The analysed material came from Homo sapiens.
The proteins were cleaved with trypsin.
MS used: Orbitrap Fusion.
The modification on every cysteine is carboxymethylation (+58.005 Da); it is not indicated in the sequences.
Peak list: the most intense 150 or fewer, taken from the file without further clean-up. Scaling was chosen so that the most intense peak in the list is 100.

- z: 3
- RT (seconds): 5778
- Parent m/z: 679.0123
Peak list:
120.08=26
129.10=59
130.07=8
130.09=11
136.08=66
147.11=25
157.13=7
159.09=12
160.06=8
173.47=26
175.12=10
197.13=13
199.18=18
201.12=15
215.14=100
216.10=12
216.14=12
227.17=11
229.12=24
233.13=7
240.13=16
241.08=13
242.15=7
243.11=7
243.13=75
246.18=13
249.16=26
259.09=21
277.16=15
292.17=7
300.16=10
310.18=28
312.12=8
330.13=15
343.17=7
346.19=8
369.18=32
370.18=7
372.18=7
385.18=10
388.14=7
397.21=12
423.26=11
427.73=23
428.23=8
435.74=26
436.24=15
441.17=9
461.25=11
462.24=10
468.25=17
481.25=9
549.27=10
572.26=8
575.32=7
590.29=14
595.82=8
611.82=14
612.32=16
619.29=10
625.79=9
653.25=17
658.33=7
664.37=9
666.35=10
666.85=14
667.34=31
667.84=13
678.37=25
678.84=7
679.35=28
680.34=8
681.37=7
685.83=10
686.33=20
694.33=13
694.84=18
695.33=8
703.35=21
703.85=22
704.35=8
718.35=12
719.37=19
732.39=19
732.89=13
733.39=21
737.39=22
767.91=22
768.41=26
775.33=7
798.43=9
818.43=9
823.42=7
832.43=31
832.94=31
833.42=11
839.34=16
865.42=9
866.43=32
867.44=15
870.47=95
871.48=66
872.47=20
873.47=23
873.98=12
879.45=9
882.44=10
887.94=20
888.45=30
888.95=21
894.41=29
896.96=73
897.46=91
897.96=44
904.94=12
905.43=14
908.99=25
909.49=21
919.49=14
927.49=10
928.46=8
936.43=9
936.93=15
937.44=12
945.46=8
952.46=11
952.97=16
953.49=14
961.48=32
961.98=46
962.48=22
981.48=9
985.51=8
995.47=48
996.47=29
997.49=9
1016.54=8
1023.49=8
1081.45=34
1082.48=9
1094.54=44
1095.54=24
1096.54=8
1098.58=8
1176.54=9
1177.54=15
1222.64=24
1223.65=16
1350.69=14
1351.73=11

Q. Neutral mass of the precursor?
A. The expression (m/z − 1.00728) × 3 evaluates to 2034.015 Da.

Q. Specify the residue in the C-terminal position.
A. Lysine, i.e. K.

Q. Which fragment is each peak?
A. 147.11 y1; 310.18 y2; 423.26 y3; 666.35 y5; 737.39 y6; 866.43 y7; 995.47 y8; 1094.54 y9; 1222.64 y10; 611.82 y10 2+; 1350.69 y11; 732.39 y12 2+; 767.91 y13 2+; 832.43 y14 2+; 896.96 y15 2+; 961.48 y16 2+; 243.13 b2; 372.18 b3; 572.26 b5; 129.10 y1-H2O; 130.09 y1-NH3; 292.17 y2-H2O; 719.37 y6-H2O; 666.85 y11-H2O 2+; 667.34 y11-NH3 2+; 823.42 y14-H2O 2+; 887.94 y15-H2O 2+; 888.45 y15-NH3 2+; 952.46 y16-H2O 2+; 952.97 y16-NH3 2+; 215.14 a2; 312.12 internal EEA-H2O; 330.13 internal EEA; 136.08 imm(Y); 216.14 a2 isotope; 667.84 y11-NH3 2+ isotope; 732.89 y12 2+ isotope; 768.41 y13 2+ isotope; 832.94 y14 2+ isotope; 867.44 y7 isotope; 888.95 y15-NH3 2+ isotope; 897.46 y15 2+ isotope; 897.96 y15 2+ 2nd isotope; 961.98 y16 2+ isotope; 962.48 y16 2+ 2nd isotope; 996.47 y8 isotope; 997.49 y8 2nd isotope; 1095.54 y9 isotope; 1223.65 y10 isotope

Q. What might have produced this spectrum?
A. LEEEALQKVEEANELYK
Reliability: high, 99%
Other candidates: n/a

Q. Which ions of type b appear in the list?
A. b2, b3 and b5.

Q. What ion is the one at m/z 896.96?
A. m/z 896.96 is identified as y15 2+, representing the last 15 residues (EEALQKVEEANELYK), charge 2+.

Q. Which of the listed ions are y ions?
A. y1, y2, y3, y5, y6, y7, y8, y9, y10, y11, y12, y13, y14, y15 and y16.